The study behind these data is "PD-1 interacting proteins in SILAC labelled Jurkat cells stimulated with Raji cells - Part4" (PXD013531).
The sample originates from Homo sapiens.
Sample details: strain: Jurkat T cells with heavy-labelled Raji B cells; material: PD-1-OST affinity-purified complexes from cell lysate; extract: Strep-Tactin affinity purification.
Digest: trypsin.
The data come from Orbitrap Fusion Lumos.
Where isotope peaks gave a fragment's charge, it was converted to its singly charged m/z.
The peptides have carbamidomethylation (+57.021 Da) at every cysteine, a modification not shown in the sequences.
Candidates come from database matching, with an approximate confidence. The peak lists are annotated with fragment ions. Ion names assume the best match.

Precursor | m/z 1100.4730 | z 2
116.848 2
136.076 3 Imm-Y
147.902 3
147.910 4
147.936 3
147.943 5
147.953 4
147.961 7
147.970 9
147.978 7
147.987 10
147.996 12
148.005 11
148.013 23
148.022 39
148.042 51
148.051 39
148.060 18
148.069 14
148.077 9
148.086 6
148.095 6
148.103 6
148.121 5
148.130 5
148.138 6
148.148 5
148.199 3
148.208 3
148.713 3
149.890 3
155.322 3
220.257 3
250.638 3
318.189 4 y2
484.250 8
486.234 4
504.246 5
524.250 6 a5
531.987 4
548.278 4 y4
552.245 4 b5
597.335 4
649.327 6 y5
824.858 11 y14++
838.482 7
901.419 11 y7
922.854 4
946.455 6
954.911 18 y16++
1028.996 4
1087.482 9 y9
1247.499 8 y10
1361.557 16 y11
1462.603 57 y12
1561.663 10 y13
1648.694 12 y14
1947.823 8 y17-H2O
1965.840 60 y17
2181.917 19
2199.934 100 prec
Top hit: AYGPYSVTNCGEHDTTEYK[+8.0142]
Assignment confidence: firm
Modified residues: a heavy SILAC label on K19 | Monoisotopic mass: 2198.9306 Da | Mass error: +0.4 ppm | Intensity explained: 47% | Bond coverage: 12 of 18 | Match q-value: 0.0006 | Taxon: Homo sapiens | Neutral mass: 2198.931 Da | Residues whose order the peaks leave open: A1-Y2, P4-Y5, G11-E12, H13-D14, T16-E17, Y18-K19